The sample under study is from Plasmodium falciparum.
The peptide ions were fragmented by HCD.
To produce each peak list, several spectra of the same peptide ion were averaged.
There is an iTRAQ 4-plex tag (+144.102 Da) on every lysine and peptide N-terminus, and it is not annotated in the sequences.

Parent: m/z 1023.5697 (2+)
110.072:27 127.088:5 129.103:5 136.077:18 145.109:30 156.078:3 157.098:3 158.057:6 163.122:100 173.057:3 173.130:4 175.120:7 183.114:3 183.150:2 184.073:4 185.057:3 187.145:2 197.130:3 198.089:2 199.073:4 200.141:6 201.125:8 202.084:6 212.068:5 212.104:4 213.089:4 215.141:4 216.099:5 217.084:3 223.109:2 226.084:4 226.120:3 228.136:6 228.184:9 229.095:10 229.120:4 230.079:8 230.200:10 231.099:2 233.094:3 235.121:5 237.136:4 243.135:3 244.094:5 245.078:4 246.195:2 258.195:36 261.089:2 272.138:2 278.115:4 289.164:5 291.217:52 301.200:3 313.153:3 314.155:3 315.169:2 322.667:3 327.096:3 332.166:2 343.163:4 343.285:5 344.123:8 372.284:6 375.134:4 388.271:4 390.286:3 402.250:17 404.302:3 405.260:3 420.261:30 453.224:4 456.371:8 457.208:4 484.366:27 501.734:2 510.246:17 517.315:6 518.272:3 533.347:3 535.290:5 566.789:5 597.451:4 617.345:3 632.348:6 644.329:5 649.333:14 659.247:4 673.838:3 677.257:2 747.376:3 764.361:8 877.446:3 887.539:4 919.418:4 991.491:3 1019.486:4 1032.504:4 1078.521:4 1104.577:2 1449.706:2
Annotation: y(1)+ +K = 291.217 | y(2)+ +E = 420.261 | y(3)+ +D = 535.290 | y(4)+ +N = 649.333 | y(5)+ +D = 764.361 | y(6)+ +I = 877.446 | y(7)+ +N = 991.491 | y(8)+ +S = 1078.521 | y(12)+ = 1449.706 | b(1)+ +L = 258.195 | b(3)+ +II = 484.366 | b(4)+ +L = 597.451 | y(2)-H2O+ = 402.250 | a(1)+ = 230.200 | a(2)+ = 343.285 | a(3)+ = 456.371 | int NSL = 315.169 | int NID = 343.163 | int NIDN = 457.208 | tag ion = 145.109
Matches:
- LIILGNSLSNIDNDEK (0.99)
Elemental formula: C83[13C]6H152N22[15N]2O30
Monoisotopic mass: 2045.1248 Da
Bonds covered: 11 of 15